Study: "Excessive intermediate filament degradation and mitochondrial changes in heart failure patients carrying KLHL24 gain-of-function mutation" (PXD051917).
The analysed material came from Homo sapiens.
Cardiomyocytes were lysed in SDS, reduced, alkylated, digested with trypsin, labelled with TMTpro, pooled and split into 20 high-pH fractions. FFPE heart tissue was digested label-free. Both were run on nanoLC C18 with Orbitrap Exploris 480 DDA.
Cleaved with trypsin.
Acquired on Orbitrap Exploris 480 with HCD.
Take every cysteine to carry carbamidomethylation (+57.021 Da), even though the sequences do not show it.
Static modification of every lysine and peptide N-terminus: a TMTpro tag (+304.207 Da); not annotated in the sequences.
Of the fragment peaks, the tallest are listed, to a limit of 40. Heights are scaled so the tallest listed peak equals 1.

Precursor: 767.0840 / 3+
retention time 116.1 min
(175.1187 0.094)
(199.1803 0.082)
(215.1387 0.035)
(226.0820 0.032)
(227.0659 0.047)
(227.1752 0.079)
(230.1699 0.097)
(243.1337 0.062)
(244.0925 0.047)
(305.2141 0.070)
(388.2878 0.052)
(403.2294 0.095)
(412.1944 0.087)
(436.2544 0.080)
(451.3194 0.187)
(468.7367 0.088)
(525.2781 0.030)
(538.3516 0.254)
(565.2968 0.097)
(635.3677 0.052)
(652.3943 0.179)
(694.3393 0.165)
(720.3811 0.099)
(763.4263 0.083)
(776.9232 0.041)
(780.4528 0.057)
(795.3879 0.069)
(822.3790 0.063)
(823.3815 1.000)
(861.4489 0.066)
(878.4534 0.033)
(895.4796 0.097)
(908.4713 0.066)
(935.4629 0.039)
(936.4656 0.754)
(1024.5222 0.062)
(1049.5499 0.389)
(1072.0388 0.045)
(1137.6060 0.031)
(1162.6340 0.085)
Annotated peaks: 199.1803 int IL-CO, 215.1387 int EI-CO, 227.1752 int IL, 243.1337 int EI, 244.0925 int DQ, 305.2141 tag ion, 436.2544 b1, 451.3194 y1, 538.3516 y2, 565.2968 b2, 635.3677 y3-NH3, 652.3943 y3, 694.3393 b3, 763.4263 y4-NH3, 780.4528 y4, 795.3879 a4, 823.3815 b4, 878.4534 y5-NH3, 895.4796 y5, 908.4713 a5, 936.4656 b5, 1024.5222 y6, 1049.5499 b6, 1137.6060 y7, 1162.6340 b7
Plausible peptides:
- MEEEILLLEDQNSK (confident)
Formula: C87[13C]14H169N19[15N]4O34S
Calculated mass: 2298.2274 Da
Precursor error: +1.2 ppm
Bond coverage: 13 of 13
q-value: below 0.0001
Protein: Myosin-10 (MYH10, P35580)
Species: Homo sapiens
Residues whose order the peaks leave open: none